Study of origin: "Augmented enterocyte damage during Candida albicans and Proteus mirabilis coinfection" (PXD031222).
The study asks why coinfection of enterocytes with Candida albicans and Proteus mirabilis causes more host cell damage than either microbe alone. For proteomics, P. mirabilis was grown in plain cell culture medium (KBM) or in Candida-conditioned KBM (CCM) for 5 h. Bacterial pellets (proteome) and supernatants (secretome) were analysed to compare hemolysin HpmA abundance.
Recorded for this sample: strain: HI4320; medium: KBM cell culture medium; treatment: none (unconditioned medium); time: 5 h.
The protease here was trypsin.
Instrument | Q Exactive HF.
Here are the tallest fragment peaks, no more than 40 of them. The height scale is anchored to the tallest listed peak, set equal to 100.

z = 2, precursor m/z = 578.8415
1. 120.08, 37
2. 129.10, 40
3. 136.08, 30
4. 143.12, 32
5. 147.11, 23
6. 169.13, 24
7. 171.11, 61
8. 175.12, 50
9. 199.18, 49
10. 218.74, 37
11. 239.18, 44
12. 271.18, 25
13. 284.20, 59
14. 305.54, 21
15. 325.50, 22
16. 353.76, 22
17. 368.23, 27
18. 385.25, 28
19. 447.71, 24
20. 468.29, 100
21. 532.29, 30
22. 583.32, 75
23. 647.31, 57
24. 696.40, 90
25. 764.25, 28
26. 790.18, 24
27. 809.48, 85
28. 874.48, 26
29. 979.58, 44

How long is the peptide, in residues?
Residues: 10.

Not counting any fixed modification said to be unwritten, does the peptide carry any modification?
Yes; oxidation on M7.

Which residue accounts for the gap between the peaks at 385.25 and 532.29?
They sit 147.04 apart, and that matches methionine (M) with oxidation (residue mass 147.04).

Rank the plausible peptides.
IGLLLDM[+15.9949]PLR
Probability: 99%
Other candidates: -

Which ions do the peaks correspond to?
- y(1), 175.12
- y(3), 385.25
- y(4), 532.29
- y(5), 647.31
- b(2), 171.11
- b(3), 284.20
- y(3)-NH3, 368.23
- y(4)-CH4SO, 468.29
- y(5)-CH4SO, 583.32
- y(6)-CH4SO, 696.40
- y(7)-CH4SO, 809.48
- a(2), 143.12

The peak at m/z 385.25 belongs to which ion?
m/z 385.25 = y(3); the last 3 residues (PLR), charge 1+.

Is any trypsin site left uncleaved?
No, none.

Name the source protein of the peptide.
DNA-directed RNA polymerase subunit beta' (rpoC, B4EYU8, Proteus mirabilis), residues 124 to 133.

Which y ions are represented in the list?
y1, y3, y4 and y5.